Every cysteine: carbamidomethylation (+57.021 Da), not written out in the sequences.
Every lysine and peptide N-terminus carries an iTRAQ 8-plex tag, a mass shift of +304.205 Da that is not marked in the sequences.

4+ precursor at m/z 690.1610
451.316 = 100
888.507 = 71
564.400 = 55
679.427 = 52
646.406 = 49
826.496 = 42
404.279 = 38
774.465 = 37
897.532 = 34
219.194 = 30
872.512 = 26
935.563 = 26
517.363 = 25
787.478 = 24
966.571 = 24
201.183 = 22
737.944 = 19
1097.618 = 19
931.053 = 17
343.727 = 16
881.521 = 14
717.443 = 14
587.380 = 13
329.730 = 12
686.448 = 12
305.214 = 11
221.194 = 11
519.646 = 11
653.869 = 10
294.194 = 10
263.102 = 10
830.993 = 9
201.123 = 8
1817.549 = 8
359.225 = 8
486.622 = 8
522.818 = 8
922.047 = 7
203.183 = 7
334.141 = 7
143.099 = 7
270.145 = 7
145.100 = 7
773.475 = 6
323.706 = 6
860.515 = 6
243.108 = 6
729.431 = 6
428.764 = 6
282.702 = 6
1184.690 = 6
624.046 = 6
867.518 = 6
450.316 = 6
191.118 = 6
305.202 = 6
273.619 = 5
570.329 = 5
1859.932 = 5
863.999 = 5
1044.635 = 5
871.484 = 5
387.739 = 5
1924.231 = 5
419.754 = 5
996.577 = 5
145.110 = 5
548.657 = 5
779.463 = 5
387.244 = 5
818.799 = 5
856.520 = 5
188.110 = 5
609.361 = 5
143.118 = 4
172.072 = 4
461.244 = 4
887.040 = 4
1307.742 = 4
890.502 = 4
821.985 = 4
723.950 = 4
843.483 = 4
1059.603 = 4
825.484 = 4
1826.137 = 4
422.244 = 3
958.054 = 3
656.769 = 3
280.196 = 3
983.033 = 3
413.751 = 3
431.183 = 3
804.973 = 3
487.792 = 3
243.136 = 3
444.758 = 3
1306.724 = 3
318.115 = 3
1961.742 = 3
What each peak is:
| m/z | ion |
|---|---|
| 451.316 | y1 +K |
| 564.400 | y2 +I |
| 282.702 | y2^2 |
| 679.427 | y3 +D |
| 826.496 | y4 +F |
| 413.751 | y4^2 |
| 897.532 | y5 +A |
| 1184.690 | y8 +STV |
| 887.040 | y11^2 +GKV |
| 935.563 | y12^2 +P |
| 624.046 | y12^3 |
| 404.279 | b1 +V |
| 517.363 | b2 +L |
| 646.406 | b3 +E |
| 717.443 | b4 +A |
| 774.465 | b5 +G |
| 888.507 | b6 +N |
| 737.944 | b9^2 +PGK |
| 787.478 | b10^2 +V |
| 830.993 | b11^2 +S |
| 881.521 | b12^2 +T |
| 931.053 | b13^2 +V |
| 966.571 | b14^2 +A |
| 871.484 | b6-17 |
| 729.431 | b9-17^2 |
| 821.985 | b11-18^2 |
| 872.512 | b12-18^2 |
| 922.047 | b13-18^2 |
| 958.054 | b14-17^2 |
| 860.515 | a6 |
| 172.072 | int. GN |
| 201.123 | int. TV |
| 243.108 | int. AGN |
| 243.136 | int. LE |
| 263.102 | int. FD |
| 334.141 | int. AFD |
| 587.380 | int. PGK |
| 686.448 | int. PGKV |
| 773.475 | int. PGKVS |
| 305.214 | cleaved tag |
Peptide: VLEAGNPGKVSTVAFDIK, probability 99%
Modifications: only the fixed ones; Precursor mass error: -2.0 ppm; Matched intensity: 68%; Backbone bonds with an ion: 16 of 17; Observed mass: 2756.615 Da; Residues whose order the peaks leave open: G8-K9

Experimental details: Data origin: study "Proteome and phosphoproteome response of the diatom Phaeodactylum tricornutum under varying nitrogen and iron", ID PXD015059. Organism: Phaeodactylum tricornutum. Experimental condition: material: cells; fraction: fraction 4. The data come from LTQ Orbitrap Velos.